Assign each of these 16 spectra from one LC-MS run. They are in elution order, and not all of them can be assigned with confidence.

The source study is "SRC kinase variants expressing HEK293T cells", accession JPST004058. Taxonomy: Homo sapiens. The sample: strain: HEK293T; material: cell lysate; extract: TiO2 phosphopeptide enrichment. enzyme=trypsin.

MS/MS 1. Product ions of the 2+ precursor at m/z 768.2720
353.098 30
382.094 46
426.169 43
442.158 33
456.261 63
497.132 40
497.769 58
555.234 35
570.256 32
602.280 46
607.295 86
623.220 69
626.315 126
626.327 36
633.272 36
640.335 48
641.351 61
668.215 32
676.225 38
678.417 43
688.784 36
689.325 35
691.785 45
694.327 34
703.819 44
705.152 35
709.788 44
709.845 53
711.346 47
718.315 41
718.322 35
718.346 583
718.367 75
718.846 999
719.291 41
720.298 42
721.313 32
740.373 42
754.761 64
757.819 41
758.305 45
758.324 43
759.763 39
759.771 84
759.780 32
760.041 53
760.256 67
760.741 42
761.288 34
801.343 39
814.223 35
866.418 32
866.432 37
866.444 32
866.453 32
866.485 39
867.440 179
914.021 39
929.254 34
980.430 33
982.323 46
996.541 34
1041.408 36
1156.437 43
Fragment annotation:
y5	607.295
y6	694.327
b7	929.254
a2	353.098
parent-H3PO4++	719.291
parent-NH3++	759.763
Suggested sequence: HY[+79.9663]DC[+57.0215]GESGNNFR
Probability correct: 55%
Measured neutral mass: 1534.529 Da

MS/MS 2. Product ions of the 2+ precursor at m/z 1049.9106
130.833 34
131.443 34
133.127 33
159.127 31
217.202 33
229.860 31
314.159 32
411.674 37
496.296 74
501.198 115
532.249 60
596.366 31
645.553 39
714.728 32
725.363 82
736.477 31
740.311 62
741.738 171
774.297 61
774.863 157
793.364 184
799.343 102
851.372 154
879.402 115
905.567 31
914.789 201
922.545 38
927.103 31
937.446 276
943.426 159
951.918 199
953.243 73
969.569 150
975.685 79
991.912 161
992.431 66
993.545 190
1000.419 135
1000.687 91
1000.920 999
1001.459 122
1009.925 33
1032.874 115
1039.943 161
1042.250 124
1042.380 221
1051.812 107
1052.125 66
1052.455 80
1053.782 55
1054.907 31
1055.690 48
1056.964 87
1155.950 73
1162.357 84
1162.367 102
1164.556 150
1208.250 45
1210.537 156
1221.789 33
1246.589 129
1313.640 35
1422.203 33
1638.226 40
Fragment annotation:
y4	496.296
y6	725.363
y8	937.446
b9	1162.367
y11-H3PO4	1246.589
parent-H3PO4++	1000.920
Suggested sequence: S[+79.9663]SSPC[+57.0215]RT[+79.9663]PEPDNDAHLR
Probability correct: 40%
Lower-ranked matches: SSS[+79.9663]PC[+57.0215]RT[+79.9663]PEPDNDAHLR (20%); SS[+79.9663]SPC[+57.0215]RT[+79.9663]PEPDNDAHLR (15%); S[+79.9663]SS[+79.9663]PC[+57.0215]RTPEPDNDAHLR (10%)
Too few site-determining ions to place the modification firmly.
Measured neutral mass: 2097.807 Da

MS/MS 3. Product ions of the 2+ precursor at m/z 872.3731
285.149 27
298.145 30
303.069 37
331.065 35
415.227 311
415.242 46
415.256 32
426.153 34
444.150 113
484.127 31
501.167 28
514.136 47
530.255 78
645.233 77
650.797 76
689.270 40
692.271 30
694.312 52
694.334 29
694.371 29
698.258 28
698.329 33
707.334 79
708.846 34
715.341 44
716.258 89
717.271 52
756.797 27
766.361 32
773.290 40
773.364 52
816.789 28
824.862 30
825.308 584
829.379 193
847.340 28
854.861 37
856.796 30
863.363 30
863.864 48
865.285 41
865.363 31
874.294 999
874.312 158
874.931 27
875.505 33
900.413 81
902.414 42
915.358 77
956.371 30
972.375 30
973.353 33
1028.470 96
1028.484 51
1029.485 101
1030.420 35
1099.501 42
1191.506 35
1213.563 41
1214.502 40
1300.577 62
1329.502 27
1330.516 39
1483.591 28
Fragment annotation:
y4	415.227
y5	530.255
y8	715.341
y10	829.379
y11	900.413
y13	1028.470
y14	1099.501
y16	1213.563
y17	1300.577
y17++	650.797
y18++	707.334
b2	331.065
b3	444.150
b6	645.233
b7	716.258
b8	773.290
b10	915.358
b11	972.375
b15	1214.502
b16	1329.502
b18	1483.591
y18-H2O++	698.329
b7-H2O	698.258
a2	303.069
parent-H2O++	863.363
parent-NH3++	863.864
b16 iso1	1330.516
Suggested sequence: SY[+79.9663]LSGGAGAAGGGGADPGNK
Probability correct: 98%
Formula: C68H107N22O30P; Calculated monoisotopic mass: 1742.7261 Da; Protein match: Transcriptional repressor protein YY1 (YY1, P25490); Taxon: Homo sapiens; Measured neutral mass: 1742.732 Da

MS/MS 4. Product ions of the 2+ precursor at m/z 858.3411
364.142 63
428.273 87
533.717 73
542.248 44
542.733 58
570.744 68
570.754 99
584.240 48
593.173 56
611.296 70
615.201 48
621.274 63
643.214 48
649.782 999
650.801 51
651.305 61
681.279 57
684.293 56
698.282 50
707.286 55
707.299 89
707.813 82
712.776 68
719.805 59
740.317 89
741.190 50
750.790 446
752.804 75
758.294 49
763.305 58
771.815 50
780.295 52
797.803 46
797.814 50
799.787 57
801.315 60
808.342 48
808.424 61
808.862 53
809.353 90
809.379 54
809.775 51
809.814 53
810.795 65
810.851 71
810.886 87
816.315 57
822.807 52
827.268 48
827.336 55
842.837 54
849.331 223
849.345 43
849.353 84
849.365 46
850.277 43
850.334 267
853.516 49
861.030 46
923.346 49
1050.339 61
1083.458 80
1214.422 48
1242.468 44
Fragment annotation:
y12++	750.790
b5	643.214
parent-H3PO4++	809.353
parent-H2O++	849.331
Suggested sequence: TNPY[+79.9663]SYAM[+15.9949]STEEAR
Probability correct: 45%
Lower-ranked matches: TNPYSY[+79.9663]AM[+15.9949]STEEAR (5%)
Too few site-determining ions to place the modification firmly.
Measured neutral mass: 1714.668 Da

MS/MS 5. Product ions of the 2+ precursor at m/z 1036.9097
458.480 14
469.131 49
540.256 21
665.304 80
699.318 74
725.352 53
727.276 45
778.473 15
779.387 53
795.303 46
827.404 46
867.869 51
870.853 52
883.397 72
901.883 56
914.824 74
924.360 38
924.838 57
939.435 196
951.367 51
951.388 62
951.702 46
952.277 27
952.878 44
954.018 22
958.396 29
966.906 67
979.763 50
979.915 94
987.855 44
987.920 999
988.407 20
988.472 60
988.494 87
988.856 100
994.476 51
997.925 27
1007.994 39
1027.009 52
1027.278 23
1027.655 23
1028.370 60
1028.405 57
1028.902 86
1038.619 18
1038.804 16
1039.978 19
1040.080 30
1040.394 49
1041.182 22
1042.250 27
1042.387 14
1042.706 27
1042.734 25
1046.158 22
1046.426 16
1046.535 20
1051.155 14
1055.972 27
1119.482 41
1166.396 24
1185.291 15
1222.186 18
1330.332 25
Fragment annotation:
y8	994.476
b4	469.131
b10	1166.396
y15-H3PO4++	901.883
b7-H3PO4	795.303
b8-H3PO4	924.360
parent-H3PO4++	987.920
parent-NH3++	1028.405
parent-NH3++ iso1	1028.902
Suggested sequence: TAS[+79.9663]ETRS[+79.9663]EGSEYEEIPK
Probability correct: 50%
Lower-ranked matches: TASET[+79.9663]RS[+79.9663]EGSEYEEIPK (15%); T[+79.9663]ASETRS[+79.9663]EGSEYEEIPK (5%); TAS[+79.9663]ET[+79.9663]RSEGSEYEEIPK (5%)
Too few site-determining ions to place the modification firmly.
Measured neutral mass: 2071.805 Da

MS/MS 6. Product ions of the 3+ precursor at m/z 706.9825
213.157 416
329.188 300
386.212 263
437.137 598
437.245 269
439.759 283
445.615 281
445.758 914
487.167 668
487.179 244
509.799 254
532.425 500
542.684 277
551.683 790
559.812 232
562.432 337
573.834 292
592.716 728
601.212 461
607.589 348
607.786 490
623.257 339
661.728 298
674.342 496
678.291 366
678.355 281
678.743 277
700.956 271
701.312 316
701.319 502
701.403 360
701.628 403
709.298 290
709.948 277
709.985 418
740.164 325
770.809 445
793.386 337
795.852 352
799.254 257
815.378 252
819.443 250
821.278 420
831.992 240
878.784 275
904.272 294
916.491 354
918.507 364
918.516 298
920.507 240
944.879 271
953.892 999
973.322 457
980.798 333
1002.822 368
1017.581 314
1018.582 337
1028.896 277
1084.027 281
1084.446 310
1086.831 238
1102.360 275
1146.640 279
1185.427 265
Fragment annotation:
y3	329.188
y4	386.212
y7	973.322
y7++	487.167
y8	1102.360
y8++	551.683
y9++	601.212
y15++	953.892
b2	213.157
b8	918.507
b9	1017.581
y8-H2O++	542.684
y9-NH3++	592.716
y15-H2O++	944.879
parent-NH3+++	701.312
b9 iso1	1018.582
Suggested sequence: IVETHQPIVETY[+79.9663]Y[+79.9663]GPGR
Probability correct: 85%
Formula: C89H137N23O33P2; Calculated monoisotopic mass: 2117.9224 Da; Protein match: Conserved oligomeric Golgi complex subunit 4 (COG4, Q9H9E3); Taxon: Homo sapiens; Measured neutral mass: 2117.926 Da

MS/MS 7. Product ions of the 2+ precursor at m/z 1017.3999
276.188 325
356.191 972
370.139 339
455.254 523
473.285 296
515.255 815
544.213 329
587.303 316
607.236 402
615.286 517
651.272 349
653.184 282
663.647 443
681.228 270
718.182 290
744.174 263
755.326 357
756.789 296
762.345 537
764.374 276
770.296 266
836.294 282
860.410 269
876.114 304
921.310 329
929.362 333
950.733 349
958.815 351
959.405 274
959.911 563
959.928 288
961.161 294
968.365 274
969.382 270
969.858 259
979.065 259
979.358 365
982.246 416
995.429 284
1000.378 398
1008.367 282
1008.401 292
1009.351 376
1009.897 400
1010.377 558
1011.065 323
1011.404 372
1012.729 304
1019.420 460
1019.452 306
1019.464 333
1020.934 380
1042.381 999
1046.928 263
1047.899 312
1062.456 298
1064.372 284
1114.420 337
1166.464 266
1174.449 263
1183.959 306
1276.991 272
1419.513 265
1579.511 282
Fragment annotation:
y4	515.255
y9	1042.381
y12	1419.513
y13	1579.511
b3	356.191
b4	455.254
b5	615.286
y11-H3PO4	1174.449
parent-H2O++	1008.401
Suggested sequence: LNQVC[+57.0215]FDDDGTSS[+79.9663]PQDR
Probability correct: 65%
Lower-ranked matches: LNQVC[+57.0215]FDDDGTS[+79.9663]SPQDR (15%); LNQVC[+57.0215]FDDDGT[+79.9663]SSPQDR (10%)
Too few site-determining ions to place the modification firmly.
Protein match: Nuclear pore complex protein Nup93 (NUP93, Q8N1F7); Taxon: Homo sapiens; Measured neutral mass: 2032.785 Da

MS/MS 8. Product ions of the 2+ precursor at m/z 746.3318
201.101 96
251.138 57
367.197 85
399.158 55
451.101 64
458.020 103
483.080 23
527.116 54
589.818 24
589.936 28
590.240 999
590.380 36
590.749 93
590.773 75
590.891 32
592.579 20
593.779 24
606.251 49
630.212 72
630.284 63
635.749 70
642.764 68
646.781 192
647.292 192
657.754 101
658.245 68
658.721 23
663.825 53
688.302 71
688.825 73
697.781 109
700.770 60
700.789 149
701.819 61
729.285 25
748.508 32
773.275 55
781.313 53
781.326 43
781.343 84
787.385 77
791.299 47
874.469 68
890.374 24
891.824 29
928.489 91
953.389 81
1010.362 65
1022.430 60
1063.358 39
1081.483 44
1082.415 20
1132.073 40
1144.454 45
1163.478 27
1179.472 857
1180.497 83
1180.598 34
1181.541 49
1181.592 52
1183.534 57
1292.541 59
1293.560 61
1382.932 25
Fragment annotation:
y5	781.326
y8	1082.415
y9	1179.472
y9++	590.240
y10	1292.541
y10++	646.781
Suggested sequence: AQIPEGDYLSY[+79.9663]R
Probability correct: 45%
Lower-ranked matches: AQIPEGDY[+79.9663]LSYR (40%)
Too few site-determining ions to place the modification firmly.
Protein match: Erbin (ERBIN, Q96RT1); Taxon: Homo sapiens; Measured neutral mass: 1490.649 Da

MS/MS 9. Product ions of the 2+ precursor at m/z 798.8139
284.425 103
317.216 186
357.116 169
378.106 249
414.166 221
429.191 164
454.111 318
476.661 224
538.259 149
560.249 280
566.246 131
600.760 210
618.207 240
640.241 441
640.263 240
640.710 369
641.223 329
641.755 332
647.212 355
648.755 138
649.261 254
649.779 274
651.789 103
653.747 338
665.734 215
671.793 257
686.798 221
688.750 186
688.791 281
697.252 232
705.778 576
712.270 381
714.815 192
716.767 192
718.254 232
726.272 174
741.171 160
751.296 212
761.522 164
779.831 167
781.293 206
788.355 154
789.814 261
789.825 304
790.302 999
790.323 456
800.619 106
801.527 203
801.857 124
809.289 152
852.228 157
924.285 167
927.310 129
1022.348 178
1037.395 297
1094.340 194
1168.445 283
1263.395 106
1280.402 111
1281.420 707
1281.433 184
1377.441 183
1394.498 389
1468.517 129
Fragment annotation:
y3	317.216
y4	560.249
y6	788.355
y8	1168.445
y9++	648.755
y10++	705.778
b3	429.191
b4	566.246
b5	809.289
b6	924.285
b7	1037.395
b8	1280.402
b8++	640.710
b9++	697.252
y9-NH3++	640.241
b8-NH3	1263.395
b9-NH3++	688.750
b10-H2O++	716.767
parent-H2O++	789.814
parent-NH3++	790.302
Suggested sequence: WNQHY[+79.9663]DLY[+79.9663]IGK
Probability correct: 90%
Formula: C68H95N17O24P2; Calculated monoisotopic mass: 1595.6211 Da; Protein match: E3 ubiquitin-protein ligase SMURF2 (SMURF2, Q9HAU4); Taxon: Homo sapiens; Measured neutral mass: 1595.613 Da

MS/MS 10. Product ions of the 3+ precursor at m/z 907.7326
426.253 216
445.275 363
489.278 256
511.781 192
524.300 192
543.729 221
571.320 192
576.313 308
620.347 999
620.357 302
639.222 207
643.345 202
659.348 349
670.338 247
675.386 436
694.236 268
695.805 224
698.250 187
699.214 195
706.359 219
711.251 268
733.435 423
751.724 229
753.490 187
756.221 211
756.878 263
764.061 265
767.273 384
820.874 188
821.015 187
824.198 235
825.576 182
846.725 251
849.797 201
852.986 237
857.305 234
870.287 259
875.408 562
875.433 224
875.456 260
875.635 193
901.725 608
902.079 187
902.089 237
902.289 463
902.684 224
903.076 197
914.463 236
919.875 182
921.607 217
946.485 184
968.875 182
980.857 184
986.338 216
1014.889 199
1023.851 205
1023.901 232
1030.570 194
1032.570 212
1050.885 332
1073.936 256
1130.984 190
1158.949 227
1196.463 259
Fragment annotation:
y4	445.275
y5	576.313
y6	675.386
y9	1030.570
y12++	659.348
b12++	767.273
b17++	1023.901
b11-NH3++	694.236
b17-H2O++	1014.889
b20-NH3++	1158.949
parent-H2O+++	901.725
Suggested sequence: LNES[+79.9663]DEQHQENEGTNQLVMGIQK
Probability correct: 55%
Lower-ranked matches: LNESDEQHQENEGT[+79.9663]NQLVMGIQK (35%)
Too few site-determining ions to place the modification firmly.
Protein match: Transcription initiation factor TFIID subunit 7 (TAF7, Q15545); Taxon: Homo sapiens; Measured neutral mass: 2720.176 Da

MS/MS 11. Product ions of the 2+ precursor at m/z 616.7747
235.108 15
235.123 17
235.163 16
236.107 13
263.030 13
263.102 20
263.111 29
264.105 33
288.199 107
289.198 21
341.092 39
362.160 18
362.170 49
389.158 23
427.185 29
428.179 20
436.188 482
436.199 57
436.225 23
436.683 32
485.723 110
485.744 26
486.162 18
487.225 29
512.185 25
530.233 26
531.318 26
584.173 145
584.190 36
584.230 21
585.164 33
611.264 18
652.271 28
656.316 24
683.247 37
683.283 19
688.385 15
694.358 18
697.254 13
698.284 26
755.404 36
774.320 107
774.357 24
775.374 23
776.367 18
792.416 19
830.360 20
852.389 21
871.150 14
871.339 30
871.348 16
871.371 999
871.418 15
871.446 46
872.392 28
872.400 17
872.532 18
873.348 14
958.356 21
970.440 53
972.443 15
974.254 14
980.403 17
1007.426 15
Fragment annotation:
y2	288.199
y5	774.320
y6	871.371
y6++	436.188
y7	970.440
y7++	485.723
b2	263.102
b3	362.170
y6-H2O++	427.185
a2	235.108
int(PY[+79.9663])	341.092
int(PY[+79.9663]QD)	584.173
int(PY[+79.9663]QDI)	697.254
Suggested sequence: DFVPY[+79.9663]QDIR
Probability correct: 95%
Formula: C53H78N13O19P; Calculated monoisotopic mass: 1231.5275 Da; Protein match: Peptidyl-prolyl cis-trans isomerase-like 4 (PPIL4, Q8WUA2); Taxon: Homo sapiens; Measured neutral mass: 1231.535 Da

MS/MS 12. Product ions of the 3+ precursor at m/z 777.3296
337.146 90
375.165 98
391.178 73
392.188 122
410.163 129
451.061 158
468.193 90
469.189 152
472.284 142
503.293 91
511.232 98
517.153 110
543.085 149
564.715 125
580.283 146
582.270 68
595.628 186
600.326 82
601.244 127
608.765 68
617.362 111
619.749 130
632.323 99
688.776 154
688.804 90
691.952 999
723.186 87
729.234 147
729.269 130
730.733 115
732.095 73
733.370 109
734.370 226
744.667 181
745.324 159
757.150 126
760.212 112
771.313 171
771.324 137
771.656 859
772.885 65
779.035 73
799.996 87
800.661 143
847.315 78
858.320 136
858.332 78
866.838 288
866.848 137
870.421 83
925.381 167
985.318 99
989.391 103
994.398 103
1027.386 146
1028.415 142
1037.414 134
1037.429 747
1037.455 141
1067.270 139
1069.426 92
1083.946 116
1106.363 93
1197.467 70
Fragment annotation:
y5	632.323
y6	733.370
y7	870.421
y10++	608.765
y11++	688.776
y12++	745.324
y13++	866.838
y16++	1037.429
y16+++	691.952
y13-NH3++	858.320
y16-H2O++	1028.415
b3-NH3	337.146
b4-NH3	468.193
b5-H2O	580.283
b16-NH3++	1027.386
parent-H3PO4+++	744.667
parent-H2O+++	771.324
parent-NH3+++	771.656
int(Y[+79.9663]IC[+57.0215])	517.153
int(MIY[+79.9663]I)	601.244
int(PMIY[+79.9663]IC[+57.0215])	858.332
Suggested sequence: QQPMIY[+79.9663]IC[+57.0215]GEC[+57.0215]HTENEIK
Probability correct: 90%
Formula: C94H149N26O35PS3; Calculated monoisotopic mass: 2328.9578 Da; Protein match: DNA-directed RNA polymerases I, II, and III subunit RPABC4 (POLR2K, P53803); Taxon: Homo sapiens; Measured neutral mass: 2328.967 Da

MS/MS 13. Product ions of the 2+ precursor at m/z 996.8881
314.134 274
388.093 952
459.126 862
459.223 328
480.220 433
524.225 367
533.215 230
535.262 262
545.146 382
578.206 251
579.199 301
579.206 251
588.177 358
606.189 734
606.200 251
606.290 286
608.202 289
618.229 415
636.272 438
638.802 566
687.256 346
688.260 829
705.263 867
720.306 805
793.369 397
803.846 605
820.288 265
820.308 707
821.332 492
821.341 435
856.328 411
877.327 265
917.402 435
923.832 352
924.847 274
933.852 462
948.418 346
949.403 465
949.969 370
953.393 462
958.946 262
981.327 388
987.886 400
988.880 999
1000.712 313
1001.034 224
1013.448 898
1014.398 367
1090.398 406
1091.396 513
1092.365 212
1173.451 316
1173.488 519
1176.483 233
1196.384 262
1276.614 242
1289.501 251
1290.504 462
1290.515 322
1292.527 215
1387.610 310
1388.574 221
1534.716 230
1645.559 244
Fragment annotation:
y4	535.262
y8	1013.448
y9	1173.488
y14++	924.847
b3	388.093
b4	459.126
b5	606.200
b6	705.263
b7	820.288
b15++	923.832
b5-H2O	588.177
b6-H2O	687.256
parent-H2O++	987.886
int(EHWA)	524.225
Suggested sequence: SGY[+79.9663]AFVDC[+57.0215]PDEHWAMK
Probability correct: 99%
Formula: C85H118N21O29PS2; Calculated monoisotopic mass: 1991.7583 Da; Protein match: Insulin-like growth factor 2 mRNA-binding protein 1 (IGF2BP1, Q9NZI8); Taxon: Homo sapiens; Measured neutral mass: 1991.762 Da

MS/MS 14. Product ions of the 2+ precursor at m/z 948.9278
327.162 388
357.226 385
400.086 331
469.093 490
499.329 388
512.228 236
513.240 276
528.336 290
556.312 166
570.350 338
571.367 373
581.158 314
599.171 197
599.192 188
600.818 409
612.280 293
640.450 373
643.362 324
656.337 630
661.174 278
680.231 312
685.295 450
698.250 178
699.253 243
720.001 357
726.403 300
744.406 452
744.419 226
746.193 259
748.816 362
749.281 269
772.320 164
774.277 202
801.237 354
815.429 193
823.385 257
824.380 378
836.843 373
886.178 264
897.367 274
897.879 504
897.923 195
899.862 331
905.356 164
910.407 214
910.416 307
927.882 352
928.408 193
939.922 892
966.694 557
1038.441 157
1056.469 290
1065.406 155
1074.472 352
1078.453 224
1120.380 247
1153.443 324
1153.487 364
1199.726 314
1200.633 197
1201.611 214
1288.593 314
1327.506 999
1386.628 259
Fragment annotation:
y4	512.228
y7	823.385
y8	910.416
y9	1153.443
y11	1327.506
b5	570.350
b7	744.419
b9	1074.472
b7-H2O	726.403
b9-H2O	1056.469
parent-H2O++	939.922
Suggested sequence: LLELTSSY[+79.9663]SPDVSDYK
Probability correct: 90%
Formula: C81H126N17O33P; Calculated monoisotopic mass: 1895.8442 Da; Protein match: Coilin (COIL, P38432); Taxon: Homo sapiens; Measured neutral mass: 1895.841 Da

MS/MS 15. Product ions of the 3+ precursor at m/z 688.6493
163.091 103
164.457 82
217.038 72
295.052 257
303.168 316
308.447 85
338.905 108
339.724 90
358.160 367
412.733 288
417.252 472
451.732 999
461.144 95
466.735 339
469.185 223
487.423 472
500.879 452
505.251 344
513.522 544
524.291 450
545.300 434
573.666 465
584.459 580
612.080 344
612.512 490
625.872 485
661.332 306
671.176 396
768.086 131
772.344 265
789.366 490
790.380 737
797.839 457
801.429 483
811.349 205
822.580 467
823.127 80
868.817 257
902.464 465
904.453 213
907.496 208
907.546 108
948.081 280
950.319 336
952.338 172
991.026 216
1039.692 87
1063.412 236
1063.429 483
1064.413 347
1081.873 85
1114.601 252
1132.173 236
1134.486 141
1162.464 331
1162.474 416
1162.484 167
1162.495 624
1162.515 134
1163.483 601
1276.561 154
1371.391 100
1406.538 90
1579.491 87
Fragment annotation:
y4	545.300
y6	789.366
y7	902.464
y7++	451.732
y9	1114.601
b7	950.319
b8	1063.412
b9	1162.484
y6-NH3	772.344
a9	1134.486
Suggested sequence: Y[+79.9663]IHPDDELVLEDELQR
Probability correct: 90%
Formula: C87H135N22O34P; Calculated monoisotopic mass: 2062.9249 Da; Protein match: DNA polymerase delta subunit 2 (POLD2, P49005); Taxon: Homo sapiens; Measured neutral mass: 2062.926 Da

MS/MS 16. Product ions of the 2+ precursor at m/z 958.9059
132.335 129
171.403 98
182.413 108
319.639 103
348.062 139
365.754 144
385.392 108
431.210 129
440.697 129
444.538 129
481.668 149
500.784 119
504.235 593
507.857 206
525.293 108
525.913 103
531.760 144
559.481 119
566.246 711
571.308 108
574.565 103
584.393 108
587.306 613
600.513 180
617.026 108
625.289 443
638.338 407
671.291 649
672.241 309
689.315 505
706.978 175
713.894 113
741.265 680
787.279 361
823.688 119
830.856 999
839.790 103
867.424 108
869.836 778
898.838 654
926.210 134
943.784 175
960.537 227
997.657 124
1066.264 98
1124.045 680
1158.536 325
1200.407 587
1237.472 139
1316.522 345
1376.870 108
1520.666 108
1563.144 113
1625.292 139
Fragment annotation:
y5	672.241
y11	1316.522
b10	1158.536
y3-NH3	431.210
y6-H2O	741.265
b6-NH3	671.291
Suggested sequence: QETELSPEMISS[+79.9663]GSWR
Probability correct: 30%
Lower-ranked matches: QETELSPEMISSGS[+79.9663]WR (20%); QETELSPEMIS[+79.9663]SGSWR (10%)
Too few site-determining ions to place the modification firmly.
Measured neutral mass: 1915.797 Da